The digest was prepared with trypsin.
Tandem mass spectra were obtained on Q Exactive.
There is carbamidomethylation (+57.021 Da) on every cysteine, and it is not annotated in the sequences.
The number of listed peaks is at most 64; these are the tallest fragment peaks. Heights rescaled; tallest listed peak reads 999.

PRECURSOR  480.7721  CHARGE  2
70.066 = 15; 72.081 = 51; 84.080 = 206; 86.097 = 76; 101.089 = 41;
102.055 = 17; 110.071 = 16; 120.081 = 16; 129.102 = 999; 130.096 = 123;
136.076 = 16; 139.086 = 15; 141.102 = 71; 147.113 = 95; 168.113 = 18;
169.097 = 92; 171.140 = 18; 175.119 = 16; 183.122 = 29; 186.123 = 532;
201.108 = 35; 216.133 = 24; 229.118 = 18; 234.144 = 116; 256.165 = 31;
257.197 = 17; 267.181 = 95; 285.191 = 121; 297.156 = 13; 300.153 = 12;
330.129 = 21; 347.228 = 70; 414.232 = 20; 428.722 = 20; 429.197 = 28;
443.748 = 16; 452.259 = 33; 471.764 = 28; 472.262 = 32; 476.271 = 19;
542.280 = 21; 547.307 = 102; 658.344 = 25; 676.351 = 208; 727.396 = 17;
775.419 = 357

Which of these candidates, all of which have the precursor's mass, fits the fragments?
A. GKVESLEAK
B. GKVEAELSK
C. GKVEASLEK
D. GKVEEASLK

GKVEAELSK, choice B. Totals of matched b and y ions: 8 for A, 12 for B, 9 for C and 9 for D.

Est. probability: 99%
Fragment assignments: imm. V = 72.081, imm. K-NH3 = 84.080, imm. L/I = 86.097, imm. E = 102.055, y1-H2O = 129.102, y1 = 147.113, b2-H2O = 168.113, b2-NH3 = 169.097, b2 = 186.123, y2-H2O = 216.133, int. VE = 229.118, y2 = 234.144, a3 = 257.197, b3-H2O = 267.181, b3 = 285.191, int. VEA = 300.153, int. EAE = 330.129, y3 = 347.228, b4 = 414.232, int. VEAE = 429.197, y8-NH3²⁺ = 443.748, y8²⁺ = 452.259, p-H2O²⁺ = 471.764, p-NH3²⁺ = 472.262, y4 = 476.271, y5 = 547.307, y6-H2O = 658.344, y6 = 676.351, b7 = 727.396, y7 = 775.419